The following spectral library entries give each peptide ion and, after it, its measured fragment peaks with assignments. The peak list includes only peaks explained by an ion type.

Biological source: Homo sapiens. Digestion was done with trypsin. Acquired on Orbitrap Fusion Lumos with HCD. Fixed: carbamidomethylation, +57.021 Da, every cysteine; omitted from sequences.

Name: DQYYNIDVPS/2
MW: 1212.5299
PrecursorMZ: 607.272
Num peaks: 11
136.076 35 Y immonium
203.103 100 y2+
244.093 12 b2+
343.161 5 internal NID
407.156 9 b3+
441.176 5 internal YYN
506.224 4 internal YNID
570.217 4 b4+
667.235 5 b5-NH3+
684.263 5 b5+
797.345 5 b6+
Confidence: confident

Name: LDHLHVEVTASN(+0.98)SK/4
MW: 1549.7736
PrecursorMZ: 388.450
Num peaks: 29
110.071 10 H immonium
129.102 34 y1-H2O+
130.086 17 y1-NH3+
147.113 25 y1+
201.124 14 a2+
216.134 12 y2-H2O+
218.606 12 y4++
229.118 14 b2+
234.145 100 y2+
308.664 23 b5++
331.161 7 y3-H2O+
349.172 58 y3+
358.198 24 b6++
366.177 36 b3+
413.714 8 b7-H2O++
418.193 12 y4-H2O+
422.719 100 b7++
436.204 41 y4+
472.254 23 b8++
479.262 15 b4+
489.231 8 y5-H2O+
503.236 14 internal DHLH
507.241 10 y5+
513.773 33 b9-H2O++
588.327 13 a5+
616.321 50 b5+
715.390 22 b6+
844.432 39 b7+
943.499 7 b8+
Confidence: confident

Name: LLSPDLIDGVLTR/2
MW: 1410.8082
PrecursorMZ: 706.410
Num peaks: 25
175.119 25 y1+
185.092 18 internal SP
199.180 67 a2+
201.123 47 internal LS
213.087 30 internal PD
215.139 13 internal LT
227.175 50 b2+
229.118 18 internal DL
282.108 12 internal SPD-H2O
300.119 32 internal SPD
314.207 26 b3+
326.171 31 internal PDL
389.250 12 y3+
413.202 26 internal LSPD
526.290 13 b5+
545.341 66 y5+
549.811 70 y10++
584.320 12 y11-H2O++
593.329 24 y11++
660.368 89 y6+
773.452 82 y7+
886.536 47 y8+
1001.563 41 y9+
1098.615 100 y10+
1185.648 76 y11+
Confidence: confident

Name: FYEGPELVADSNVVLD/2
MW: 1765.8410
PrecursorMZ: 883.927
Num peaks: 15
120.081 32 F immonium
136.076 49 Y immonium
247.129 100 y2+
283.144 54 a2+
311.139 34 b2+
313.187 25 internal NVV
340.186 20 internal PEL
416.176 21 internal DSNV
625.319 22 internal PELVAD
836.382 54 b7+
1006.493 29 b9+
1121.513 20 b10+
1304.580 24 b12-H2O+
1322.588 58 b12+
1421.661 35 b13+
Confidence: confident